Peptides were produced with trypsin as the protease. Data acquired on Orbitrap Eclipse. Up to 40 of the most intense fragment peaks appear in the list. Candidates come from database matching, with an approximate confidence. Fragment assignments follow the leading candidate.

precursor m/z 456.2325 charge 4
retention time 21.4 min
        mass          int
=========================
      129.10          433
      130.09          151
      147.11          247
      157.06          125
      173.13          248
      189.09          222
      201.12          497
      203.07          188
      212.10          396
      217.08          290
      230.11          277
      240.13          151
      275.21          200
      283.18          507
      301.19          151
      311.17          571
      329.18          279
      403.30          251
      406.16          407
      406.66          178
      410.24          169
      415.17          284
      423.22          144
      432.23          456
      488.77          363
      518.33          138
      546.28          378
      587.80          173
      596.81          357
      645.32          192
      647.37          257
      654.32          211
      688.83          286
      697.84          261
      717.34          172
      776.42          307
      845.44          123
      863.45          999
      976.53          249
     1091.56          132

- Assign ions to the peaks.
  147.11 -> y1+, 275.21 -> y2+, 403.30 -> y3+, 518.33 -> y4+, 647.37 -> y5+, 776.42 -> y6+, 863.45 -> y7+, 432.23 -> y7++, 976.53 -> y8+, 488.77 -> y8++, 1091.56 -> y9+, 546.28 -> y9++, 596.81 -> y10++, 654.32 -> y11++, 697.84 -> y12++, 230.11 -> b3+, 329.18 -> b4+, 129.10 -> y1-H2O+, 130.09 -> y1-NH3+, 845.44 -> y7-H2O+, 423.22 -> y7-H2O++, 587.80 -> y10-H2O++, 645.32 -> y11-H2O++, 688.83 -> y12-H2O++, 212.10 -> b3-H2O+, 311.17 -> b4-H2O+, 410.24 -> b5-H2O+, 301.19 -> a4+, 173.13 -> internal-TV-CO, 189.09 -> internal-DT-CO, 201.12 -> internal-TV, 203.07 -> internal-SD, 217.08 -> internal-DT

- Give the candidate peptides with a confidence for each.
  AGTVVSDTDLSEEDKKK (99%)

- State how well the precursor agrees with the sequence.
  Theoretical m/z 456.2324; mass error +0.3 ppm.